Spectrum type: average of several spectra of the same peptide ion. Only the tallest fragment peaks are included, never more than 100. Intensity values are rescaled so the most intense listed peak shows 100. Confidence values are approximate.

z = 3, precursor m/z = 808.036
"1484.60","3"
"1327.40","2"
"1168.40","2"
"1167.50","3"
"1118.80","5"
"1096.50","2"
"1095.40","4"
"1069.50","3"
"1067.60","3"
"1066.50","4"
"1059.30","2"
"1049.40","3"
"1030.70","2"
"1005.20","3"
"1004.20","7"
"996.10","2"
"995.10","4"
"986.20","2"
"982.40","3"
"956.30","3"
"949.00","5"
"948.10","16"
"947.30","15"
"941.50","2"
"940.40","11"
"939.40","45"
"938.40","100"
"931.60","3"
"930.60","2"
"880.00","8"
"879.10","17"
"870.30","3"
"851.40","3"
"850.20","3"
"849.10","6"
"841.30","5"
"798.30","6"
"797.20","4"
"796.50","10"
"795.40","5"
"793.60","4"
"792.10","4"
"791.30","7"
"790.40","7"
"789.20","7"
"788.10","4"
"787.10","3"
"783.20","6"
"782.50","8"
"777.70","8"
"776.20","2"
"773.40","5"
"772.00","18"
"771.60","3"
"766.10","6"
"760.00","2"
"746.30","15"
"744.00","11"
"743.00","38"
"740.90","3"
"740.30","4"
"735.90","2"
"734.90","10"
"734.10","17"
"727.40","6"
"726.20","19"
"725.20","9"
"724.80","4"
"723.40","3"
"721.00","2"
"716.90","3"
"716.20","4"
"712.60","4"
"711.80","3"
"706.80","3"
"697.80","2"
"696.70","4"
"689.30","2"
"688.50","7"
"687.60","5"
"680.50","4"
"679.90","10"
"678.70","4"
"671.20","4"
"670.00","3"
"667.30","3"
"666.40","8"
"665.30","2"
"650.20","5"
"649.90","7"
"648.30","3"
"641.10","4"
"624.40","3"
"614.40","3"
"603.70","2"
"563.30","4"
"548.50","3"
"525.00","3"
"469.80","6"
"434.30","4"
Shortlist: {"SVTQLHGKEDC(+57.02)TQPDYEATSR": "99%"}
PTMs: carbamidomethylation on C11
Molecular formula: C99H156N30O39S
Monoisotopic mass: 2421.0867 Da
Protein: Hydroxyproline dehydrogenase (Prodh2, Q2V057)
Order not fixed by the main ion series: S1-V2, T3-L5, E9-D10, P14-D15, A18-R21
Assigned peaks: 434.30 y4 | 563.30 y5 | 666.40 b6 | 667.30 b6 13C | 723.40 b7 | 726.20 y6 | 734.10 b13-H2O++ | 743.00 b13++ | 746.30 y19+++ | 777.70 y13-H2O++ or y13-NH3++ | 851.40 b8 | 879.10 y15++ | 938.40 y8 | 939.40 y8 13C | 947.30 y16++ | 1066.50 y9 | 1067.60 y9 13C | 1095.40 b10 | 1096.50 b10 13C | 1167.50 y10 | 1168.40 y10 13C | 1484.60 b13

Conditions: Material from Rattus norvegicus was analysed. Fragmentation type: CID. Fragments were measured at unit resolution, so match them within 0.5 m/z.